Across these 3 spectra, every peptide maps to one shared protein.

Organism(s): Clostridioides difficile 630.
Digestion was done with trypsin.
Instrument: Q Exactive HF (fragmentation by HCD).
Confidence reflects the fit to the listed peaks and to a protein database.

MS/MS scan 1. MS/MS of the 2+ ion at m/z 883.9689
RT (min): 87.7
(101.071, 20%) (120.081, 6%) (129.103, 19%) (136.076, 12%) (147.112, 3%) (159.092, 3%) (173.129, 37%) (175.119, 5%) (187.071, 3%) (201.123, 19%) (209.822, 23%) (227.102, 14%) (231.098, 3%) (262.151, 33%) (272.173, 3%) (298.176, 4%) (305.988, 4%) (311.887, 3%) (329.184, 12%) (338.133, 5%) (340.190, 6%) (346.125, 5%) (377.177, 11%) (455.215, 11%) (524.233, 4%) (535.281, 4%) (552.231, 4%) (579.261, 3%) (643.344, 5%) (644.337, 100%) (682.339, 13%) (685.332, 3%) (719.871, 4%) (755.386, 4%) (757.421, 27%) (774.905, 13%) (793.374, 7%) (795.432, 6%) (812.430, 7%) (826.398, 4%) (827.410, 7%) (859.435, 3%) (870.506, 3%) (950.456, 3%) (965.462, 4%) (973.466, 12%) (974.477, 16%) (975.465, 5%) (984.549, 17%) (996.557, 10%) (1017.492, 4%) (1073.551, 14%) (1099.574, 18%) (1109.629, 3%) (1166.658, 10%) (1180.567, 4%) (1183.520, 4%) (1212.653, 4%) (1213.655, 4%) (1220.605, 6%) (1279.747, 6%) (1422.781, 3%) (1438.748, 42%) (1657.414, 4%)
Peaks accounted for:
- 101.071: imm Q
- 173.129: a2
- 175.119: y1
- 201.123: b2
- 227.102: PE internal
- 262.151: y2
- 329.184: b3
- 377.177: y3
- 455.215: PELD internal
- 644.337: y6
- 682.339: PELDNI internal
- 757.421: y7
- 774.905: y14-H2O++
- 870.506: y8
- 984.549: y9
- 1099.574: y10
- 1212.653: y11
- 1213.655: y11 13C
- 1438.748: y13
Ranking: {"SIQPELDNIIPGIN(deam)SR": "99%"}

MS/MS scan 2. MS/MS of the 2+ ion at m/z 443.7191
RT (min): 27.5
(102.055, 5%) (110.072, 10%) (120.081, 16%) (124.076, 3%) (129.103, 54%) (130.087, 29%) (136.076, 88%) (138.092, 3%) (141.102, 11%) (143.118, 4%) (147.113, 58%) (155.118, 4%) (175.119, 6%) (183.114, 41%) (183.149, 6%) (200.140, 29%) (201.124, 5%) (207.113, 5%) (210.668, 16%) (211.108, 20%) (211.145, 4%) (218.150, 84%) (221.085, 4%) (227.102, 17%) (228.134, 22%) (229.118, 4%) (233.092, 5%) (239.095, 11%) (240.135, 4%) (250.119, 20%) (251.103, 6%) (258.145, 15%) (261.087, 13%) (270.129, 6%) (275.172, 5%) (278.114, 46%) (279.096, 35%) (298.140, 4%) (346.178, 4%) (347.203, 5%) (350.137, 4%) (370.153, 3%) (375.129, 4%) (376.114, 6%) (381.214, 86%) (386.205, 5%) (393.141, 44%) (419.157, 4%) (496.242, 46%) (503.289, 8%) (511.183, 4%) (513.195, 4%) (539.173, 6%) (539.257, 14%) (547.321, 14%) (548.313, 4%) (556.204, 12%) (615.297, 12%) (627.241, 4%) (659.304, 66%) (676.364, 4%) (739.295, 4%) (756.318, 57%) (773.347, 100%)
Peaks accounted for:
- 129.103: y1-H2O
- 130.087: y1-NH3
- 136.076: imm Y
- 147.113: y1
- 200.140: a2
- 201.124: y2-NH3
- 211.108: b2-NH3
- 218.150: y2
- 228.134: b2
- 250.119: NY-CO internal
- 251.103: YD-CO internal
- 278.114: NY internal
- 279.096: YD internal
- 350.137: DYA internal
- 381.214: y3
- 393.141: NYD internal
- 496.242: y4
- 513.195: YDYA internal
- 556.204: NYDY internal
- 659.304: y5
- 756.318: y6-NH3
- 773.347: y6
Ranking: {"INYDYAK": "99%"}

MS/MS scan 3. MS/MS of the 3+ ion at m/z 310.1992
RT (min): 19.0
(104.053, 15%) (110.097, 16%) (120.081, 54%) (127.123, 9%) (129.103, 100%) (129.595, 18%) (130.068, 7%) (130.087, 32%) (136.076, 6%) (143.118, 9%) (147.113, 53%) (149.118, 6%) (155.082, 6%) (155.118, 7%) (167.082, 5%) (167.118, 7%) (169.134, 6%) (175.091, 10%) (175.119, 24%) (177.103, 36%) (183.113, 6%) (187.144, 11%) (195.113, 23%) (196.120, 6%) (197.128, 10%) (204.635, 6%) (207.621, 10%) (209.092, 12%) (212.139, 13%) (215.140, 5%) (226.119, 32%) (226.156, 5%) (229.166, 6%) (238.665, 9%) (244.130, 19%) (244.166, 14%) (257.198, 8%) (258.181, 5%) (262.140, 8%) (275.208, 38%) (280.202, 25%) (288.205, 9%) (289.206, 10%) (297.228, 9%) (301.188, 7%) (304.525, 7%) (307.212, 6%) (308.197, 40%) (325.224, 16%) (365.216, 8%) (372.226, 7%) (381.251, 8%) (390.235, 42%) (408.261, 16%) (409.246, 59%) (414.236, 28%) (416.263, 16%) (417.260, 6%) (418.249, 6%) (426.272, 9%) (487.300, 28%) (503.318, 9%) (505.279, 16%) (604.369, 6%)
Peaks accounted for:
- 127.123: a1
- 129.103: y1-H2O
- 129.595: y2-NH3++
- 130.087: y1-NH3
- 147.113: y1
- 155.118: b1
- 187.144: IT-CO internal
- 195.113: b2-NH3
- 197.128: IT-H2O internal
- 204.635: b4-H2O++
- 212.139: b2
- 215.140: IT internal
- 244.130: DK internal
- 257.198: y2-H2O
- 258.181: y2-NH3
- 275.208: y2
- 297.228: a3
- 304.525: precursor-NH3+++
- 307.212: b3-H2O
- 308.197: b3-NH3
- 325.224: b3
- 372.226: y3-H2O
- 390.235: y3
- 408.261: b4-H2O
- 409.246: b4-NH3
- 426.272: b4
- 503.318: y4
- 604.369: y5
Ranking: {"(+26)-KGITIDKK": "90%"}

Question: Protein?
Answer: Ferrous iron transport protein B (feoB, Q18C39).

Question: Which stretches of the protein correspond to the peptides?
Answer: KGITIDKK (146-153), SIQPELDNIIPGINSR (208-223), INYDYAK (275-281).

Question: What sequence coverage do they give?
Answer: 31/706 residues (4%).